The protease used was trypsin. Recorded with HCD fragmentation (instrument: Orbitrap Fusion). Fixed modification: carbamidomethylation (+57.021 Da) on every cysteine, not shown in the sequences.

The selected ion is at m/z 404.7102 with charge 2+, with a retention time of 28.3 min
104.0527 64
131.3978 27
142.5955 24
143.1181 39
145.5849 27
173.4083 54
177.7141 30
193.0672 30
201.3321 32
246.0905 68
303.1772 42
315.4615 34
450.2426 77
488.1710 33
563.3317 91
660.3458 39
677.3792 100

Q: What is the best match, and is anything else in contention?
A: MNLFGAR
P(correct): 99%

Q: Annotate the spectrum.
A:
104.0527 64 imm M
131.3978 27 unknown
142.5955 24 unknown
143.1181 39 unknown
145.5849 27 unknown
173.4083 54 unknown
177.7141 30 unknown
193.0672 30 unknown
201.3321 32 unknown
246.0905 68 b2
303.1772 42 y3
315.4615 34 unknown
450.2426 77 y4
488.1710 33 unknown
563.3317 91 y5
660.3458 39 y6-NH3
677.3792 100 y6